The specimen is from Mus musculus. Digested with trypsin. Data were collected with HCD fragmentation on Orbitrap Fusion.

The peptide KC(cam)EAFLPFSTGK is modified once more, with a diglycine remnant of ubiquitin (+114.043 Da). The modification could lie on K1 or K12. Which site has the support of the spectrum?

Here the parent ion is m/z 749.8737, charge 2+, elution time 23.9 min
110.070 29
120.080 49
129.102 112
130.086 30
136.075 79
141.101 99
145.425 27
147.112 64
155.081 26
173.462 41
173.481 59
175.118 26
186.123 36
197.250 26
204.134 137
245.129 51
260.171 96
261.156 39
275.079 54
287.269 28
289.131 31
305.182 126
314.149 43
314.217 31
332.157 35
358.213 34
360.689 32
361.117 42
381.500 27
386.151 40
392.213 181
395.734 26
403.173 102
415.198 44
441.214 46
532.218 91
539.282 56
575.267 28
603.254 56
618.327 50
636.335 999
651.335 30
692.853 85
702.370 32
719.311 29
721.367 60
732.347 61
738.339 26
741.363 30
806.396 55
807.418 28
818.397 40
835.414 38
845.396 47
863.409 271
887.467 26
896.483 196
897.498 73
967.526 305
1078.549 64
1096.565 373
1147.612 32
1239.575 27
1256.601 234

The answer is K1, corresponding to K(gg)C(cam)EAFLPFSTGK. What is seen for y_6 at 636.335, y_9 at 967.526 and y_10 at 1096.565 fits K1 and does not fit K12.

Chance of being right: 99%
Fragment matches:
imm. F 120.080
y_1-H2O 129.102
y_1-NH3 130.086
y_1 147.112
y_2-H2O 186.123
y_2 204.134
int. PF 245.129
y_3 305.182
int. FLP 358.213
int. C(cam)EA 361.117
b_2-NH3 386.151
y_4 392.213
b_2 403.173
b_3 532.218
y_5 539.282
b_4 603.254
y_6-H2O 618.327
y_6 636.335
parent-NH3^2+ 741.363
a_6 835.414
b_6-H2O 845.396
b_6 863.409
y_8 896.483
y_9 967.526
y_10-H2O 1078.549
y_10 1096.565
y_11-NH3 1239.575
y_11 1256.601